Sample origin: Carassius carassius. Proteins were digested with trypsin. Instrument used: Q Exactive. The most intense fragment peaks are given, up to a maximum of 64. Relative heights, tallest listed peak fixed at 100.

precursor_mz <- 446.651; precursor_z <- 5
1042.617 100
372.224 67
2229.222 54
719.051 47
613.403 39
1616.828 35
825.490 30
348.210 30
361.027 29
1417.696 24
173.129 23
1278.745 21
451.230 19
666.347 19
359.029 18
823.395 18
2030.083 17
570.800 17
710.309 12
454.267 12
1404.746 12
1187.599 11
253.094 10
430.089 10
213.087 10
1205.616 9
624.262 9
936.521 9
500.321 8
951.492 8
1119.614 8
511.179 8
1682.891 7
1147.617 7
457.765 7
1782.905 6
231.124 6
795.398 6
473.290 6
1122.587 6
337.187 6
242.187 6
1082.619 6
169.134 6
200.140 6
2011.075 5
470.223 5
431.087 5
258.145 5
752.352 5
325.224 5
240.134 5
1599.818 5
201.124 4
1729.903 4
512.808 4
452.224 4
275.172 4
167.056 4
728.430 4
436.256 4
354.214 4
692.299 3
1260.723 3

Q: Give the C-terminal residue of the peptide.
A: That is lysine (K).

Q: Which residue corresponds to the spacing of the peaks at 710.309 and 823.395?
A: The gap comes to 113.086. The residue that fits is leucine or isoleucine (L/I), residue mass 113.084.

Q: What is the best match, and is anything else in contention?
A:
* AKHDEEIKPVKEPDLKPQK (confidence 0.99)

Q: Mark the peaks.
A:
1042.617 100 unassigned
372.224 67 y3+
2229.222 54 prec+
719.051 47 unassigned
613.403 39 y5+
1616.828 35 b14+
825.490 30 y7+
348.210 30 unassigned
361.027 29 unassigned
1417.696 24 unassigned
173.129 23 unassigned
1278.745 21 y11+
451.230 19 unassigned
666.347 19 int. PVKEPD
359.029 18 unassigned
823.395 18 b7+
2030.083 17 y17+
570.800 17 unassigned
710.309 12 b6+
454.267 12 int. PVKE
1404.746 12 b12+
1187.599 11 unassigned
253.094 10 unassigned
430.089 10 unassigned
213.087 10 unassigned
1205.616 9 unassigned
624.262 9 unassigned
936.521 9 y8-H2O+
500.321 8 y4+
951.492 8 b8+
1119.614 8 a10+
511.179 8 int. HDEE
1682.891 7 unassigned
1147.617 7 b10+
457.765 7 unassigned
1782.905 6 unassigned
231.124 6 unassigned
795.398 6 a7+
473.290 6 unassigned
1122.587 6 unassigned
337.187 6 unassigned
242.187 6 unassigned
1082.619 6 y9+
169.134 6 unassigned
200.140 6 b2+
2011.075 5 unassigned
470.223 5 int. KEPD
431.087 5 unassigned
258.145 5 y2-NH3+
752.352 5 unassigned
325.224 5 int. KPV
240.134 5 unassigned
1599.818 5 b14-NH3+
201.124 4 unassigned
1729.903 4 b15+
512.808 4 unassigned
452.224 4 b4+
275.172 4 y2+
167.056 4 unassigned
728.430 4 y6+
436.256 4 unassigned
354.214 4 y3-H2O+
692.299 3 b6-H2O+
1260.723 3 y11-H2O+

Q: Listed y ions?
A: y2, y3, y4, y5, y6, y7, y9, y11 and y17.